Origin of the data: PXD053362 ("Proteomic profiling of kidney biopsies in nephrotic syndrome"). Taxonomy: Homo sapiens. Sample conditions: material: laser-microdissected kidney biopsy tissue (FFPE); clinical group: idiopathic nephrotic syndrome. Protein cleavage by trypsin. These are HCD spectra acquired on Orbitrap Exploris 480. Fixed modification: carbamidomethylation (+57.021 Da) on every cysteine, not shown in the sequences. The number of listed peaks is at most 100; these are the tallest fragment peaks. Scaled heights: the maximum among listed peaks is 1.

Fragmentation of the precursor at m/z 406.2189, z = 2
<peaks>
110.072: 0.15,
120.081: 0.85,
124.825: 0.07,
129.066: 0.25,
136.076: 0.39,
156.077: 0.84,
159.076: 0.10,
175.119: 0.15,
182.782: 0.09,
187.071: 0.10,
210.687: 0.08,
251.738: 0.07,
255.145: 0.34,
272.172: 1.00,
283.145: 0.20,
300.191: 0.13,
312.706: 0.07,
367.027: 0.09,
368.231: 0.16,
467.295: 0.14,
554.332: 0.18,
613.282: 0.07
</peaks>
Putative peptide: AGESVLVH
Assignment confidence: 0.99
Alternatives: -
Modified residues: none | Formula: C35H58N10O12 | Precursor error: -0.4 ppm | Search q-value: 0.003 | Protein match: Quinone oxidoreductase (CRYZ, Q08257) | Order not fixed by the main ion series: A1-G2
Annotation: 110.072 = imm(H) | 129.066 = b2 | 156.077 = y1 | 255.145 = y2 | 300.191 = internal-SVL | 368.231 = y3 | 467.295 = y4 | 554.332 = y5